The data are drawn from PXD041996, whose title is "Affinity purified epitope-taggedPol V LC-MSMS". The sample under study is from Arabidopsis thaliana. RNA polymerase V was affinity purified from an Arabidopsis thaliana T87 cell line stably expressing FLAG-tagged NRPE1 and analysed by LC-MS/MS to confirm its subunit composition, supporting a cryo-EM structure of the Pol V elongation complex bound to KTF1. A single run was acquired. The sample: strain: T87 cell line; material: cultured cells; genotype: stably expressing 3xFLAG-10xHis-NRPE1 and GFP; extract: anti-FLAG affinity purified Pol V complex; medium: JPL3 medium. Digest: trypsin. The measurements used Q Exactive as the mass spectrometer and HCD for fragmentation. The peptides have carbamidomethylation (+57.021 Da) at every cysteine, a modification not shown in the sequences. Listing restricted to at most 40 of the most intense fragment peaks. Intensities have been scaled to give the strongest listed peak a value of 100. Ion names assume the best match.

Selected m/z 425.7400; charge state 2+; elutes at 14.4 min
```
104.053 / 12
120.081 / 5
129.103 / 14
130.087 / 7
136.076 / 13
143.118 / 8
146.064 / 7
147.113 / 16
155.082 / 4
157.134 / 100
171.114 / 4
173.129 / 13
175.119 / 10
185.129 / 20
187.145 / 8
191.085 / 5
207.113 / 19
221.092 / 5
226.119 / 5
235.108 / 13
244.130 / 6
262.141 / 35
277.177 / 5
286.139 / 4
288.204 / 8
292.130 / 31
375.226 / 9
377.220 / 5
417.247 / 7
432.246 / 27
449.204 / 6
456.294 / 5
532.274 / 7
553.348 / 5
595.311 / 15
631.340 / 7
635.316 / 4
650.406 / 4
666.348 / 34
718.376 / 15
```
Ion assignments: 147.113: y1, 262.141: y2, 375.226: y3, 432.246: y4, 595.311: y5, 666.348: y6, 185.129: b2, 129.103: y1-H2O, 130.087: y1-NH3, 244.130: y2-H2O, 157.134: a2, 143.118: internal GL-CO, 171.114: internal GL, 207.113: internal AY-CO, 221.092: internal YG, 235.108: internal AY, 286.139: internal GLD, 292.130: internal AYG, 449.204: internal YGLD, 136.076: Imm-Y
Match: AIAYGLDK
Est. probability: 99%
Modified residues: none
Molecular formula: C39H63N9O12
Theoretical neutral mass: 849.4596 Da
Mass error: +6.8 ppm
Share of listed intensity explained: 73%
Backbone bonds with an ion: 6 of 7
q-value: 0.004
Measured neutral mass: 849.465 Da
Specificity: one end was not made by the enzyme
Residues the ladder does not order: A1-I2